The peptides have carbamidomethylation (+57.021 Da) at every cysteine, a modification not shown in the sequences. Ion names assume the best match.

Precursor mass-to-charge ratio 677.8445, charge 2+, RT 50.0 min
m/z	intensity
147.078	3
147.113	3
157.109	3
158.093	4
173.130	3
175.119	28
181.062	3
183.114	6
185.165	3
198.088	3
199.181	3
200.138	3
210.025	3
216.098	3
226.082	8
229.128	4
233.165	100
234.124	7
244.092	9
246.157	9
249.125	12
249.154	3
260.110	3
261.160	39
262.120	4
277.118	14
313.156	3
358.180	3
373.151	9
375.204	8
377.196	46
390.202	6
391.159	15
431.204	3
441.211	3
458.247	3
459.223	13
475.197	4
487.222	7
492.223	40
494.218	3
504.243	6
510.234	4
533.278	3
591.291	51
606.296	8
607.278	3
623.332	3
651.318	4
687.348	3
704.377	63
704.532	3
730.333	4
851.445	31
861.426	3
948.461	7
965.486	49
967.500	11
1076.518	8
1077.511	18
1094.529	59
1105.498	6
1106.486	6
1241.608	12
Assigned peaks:
| m/z | ion |
|---|---|
| 233.165 | a2 |
| 704.377 | y6 |
| 1094.529 | y9 |
| 591.291 | y5 |
| 965.486 | y8 |
| 377.196 | y3 |
| 492.223 | y4 |
| 261.160 | b2 |
| 851.445 | y7 |
| 175.119 | y1 |
| 1077.511 | y9-NH3 |
| 391.159 | internal-FEN |
| 277.118 | internal-FE |
| 1241.608 | y10 |
| 249.125 | internal-FE-CO |
| 246.157 | y2 |
| 244.092 | internal-EN |
| 373.151 | internal-FEN-H2O |
| 1076.518 | y9-H2O |
| 375.204 | internal-NFL |
| 226.082 | internal-EN-H2O |
| 487.222 | b4-NH3 |
| 948.461 | y8-NH3 |
| 234.124 | internal-NF-CO |
| 504.243 | b4 |
| 390.202 | b3 |
| 158.093 | y1-NH3 |
| 651.318 | b5 |
| 262.120 | internal-NF |
| 229.128 | y2-NH3 |
| 475.197 | y4-NH3 |
| 687.348 | y6-NH3 |
| 216.098 | internal-EN-CO |
| 157.109 | y1-H2O |
Candidate peptides: {"LFENFLVDMAR": "99%"}
Elemental formula: C62H95N15O17S | Share of listed intensity explained: 85% | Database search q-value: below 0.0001 | Protein: Inositol 1,4,5-trisphosphate-gated calcium channel ITPR2 (ITPR2, Q14571) | Taxon: Homo sapiens | Observed mass: 1353.674 Da | Order taken from the database: none

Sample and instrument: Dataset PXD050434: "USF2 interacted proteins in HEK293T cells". Organism: Homo sapiens. Conditions of this sample: strain: HEK293T; material: cells; genotype: overexpression of GFP-USF2; treatment: GFP-Trap pull-down (bait GFP-USF2); extract: GFP-Trap eluate. Proteins were cut into peptides with trypsin. How were the spectra acquired? On Orbitrap Exploris 240, using HCD.